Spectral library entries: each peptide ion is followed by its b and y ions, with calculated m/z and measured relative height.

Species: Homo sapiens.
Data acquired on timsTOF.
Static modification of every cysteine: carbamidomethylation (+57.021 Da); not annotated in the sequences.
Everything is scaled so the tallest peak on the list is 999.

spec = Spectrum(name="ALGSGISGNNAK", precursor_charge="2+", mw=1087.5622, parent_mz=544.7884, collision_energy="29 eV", ions=[(242.150, 320, "b3"), (329.182, 298, "b4"), (386.203, 41, "b5"), (503.257, 305, "y5"), (590.289, 452, "y6"), (703.373, 324, "y7"), (760.395, 999, "y8"), (847.427, 264, "y9"), (904.448, 486, "y10"), (942.464, 256, "b11"), (1017.532, 170, "y11")])

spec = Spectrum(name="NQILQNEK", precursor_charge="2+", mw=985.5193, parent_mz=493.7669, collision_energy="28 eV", ions=[(356.193, 157, "b3"), (390.198, 341, "y3"), (518.257, 413, "y4"), (631.341, 999, "y5"), (744.425, 357, "y6"), (872.484, 151, "y7")])

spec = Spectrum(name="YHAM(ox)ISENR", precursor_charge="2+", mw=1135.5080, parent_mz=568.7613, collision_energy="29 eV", ions=[(301.130, 977, "b2"), (372.167, 834, "b3"), (505.237, 790, "y4"), (519.202, 856, "b4"), (765.356, 801, "y6"), (836.393, 999, "y7"), (848.361, 637, "b7")])

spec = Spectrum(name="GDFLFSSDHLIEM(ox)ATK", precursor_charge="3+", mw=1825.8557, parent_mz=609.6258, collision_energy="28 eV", ions=[(433.208, 184, "b4"), (580.277, 639, "b5"), (580.784, 822, "y10++"), (624.300, 652, "y11++"), (697.835, 659, "y12++"), (754.377, 544, "y13++"), (821.444, 455, "y7"), (827.911, 999, "y14++")])

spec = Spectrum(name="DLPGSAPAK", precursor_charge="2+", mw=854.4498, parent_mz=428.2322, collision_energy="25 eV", ions=[(218.150, 127, "y2"), (315.203, 165, "y3"), (386.240, 95, "y4"), (473.272, 161, "y5"), (530.293, 467, "y6"), (627.346, 999, "y7")])

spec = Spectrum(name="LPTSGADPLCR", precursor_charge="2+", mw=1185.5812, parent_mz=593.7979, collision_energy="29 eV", ions=[(527.282, 897, "b6"), (545.286, 999, "y4"), (642.309, 352, "b7"), (660.313, 885, "y5"), (731.350, 840, "y6"), (788.372, 647, "y7"), (875.404, 954, "y8"), (976.452, 931, "y9"), (1073.504, 715, "y10")])

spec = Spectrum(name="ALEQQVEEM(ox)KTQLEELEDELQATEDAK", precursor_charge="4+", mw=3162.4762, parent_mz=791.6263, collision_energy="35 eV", ions=[(333.177, 611, "y3"), (462.219, 768, "y4"), (563.267, 509, "y5"), (570.288, 796, "b5"), (634.304, 833, "y6"), (669.357, 805, "b6"), (762.363, 999, "y7"), (866.910, 814, "y15++"), (875.447, 268, "y8"), (901.927, 657, "b15++"), (927.442, 305, "b8"), (1022.991, 814, "b17++"), (1119.516, 731, "y10"), (1145.026, 583, "b19++"), (1248.559, 481, "y11")])

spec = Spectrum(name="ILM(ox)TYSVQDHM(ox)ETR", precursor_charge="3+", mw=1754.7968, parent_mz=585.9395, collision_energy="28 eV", ions=[(276.167, 568, "y2"), (374.211, 403, "b3"), (516.232, 352, "y8++"), (559.748, 760, "y9++"), (602.787, 999, "b10++"), (641.280, 573, "y10++"), (691.804, 749, "y11++"), (765.322, 676, "y12++"), (804.331, 307, "y6"), (1118.490, 392, "y9"), (1281.553, 182, "y10")])

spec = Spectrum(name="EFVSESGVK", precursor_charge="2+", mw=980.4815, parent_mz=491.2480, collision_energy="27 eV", ions=[(246.181, 766, "y2"), (303.203, 754, "y3"), (390.235, 918, "y4"), (519.277, 999, "y5"), (606.309, 999, "y6"), (705.378, 515, "y7"), (852.446, 408, "y8")])

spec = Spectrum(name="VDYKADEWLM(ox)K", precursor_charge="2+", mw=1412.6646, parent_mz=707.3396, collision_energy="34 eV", ions=[(577.298, 285, "b5"), (593.312, 878, "y4"), (722.354, 670, "y5"), (821.368, 318, "b7"), (837.381, 648, "y6"), (908.418, 999, "y7"), (1007.447, 110, "b8"), (1120.531, 582, "b9"), (1199.577, 856, "y9"), (1267.566, 856, "b10")])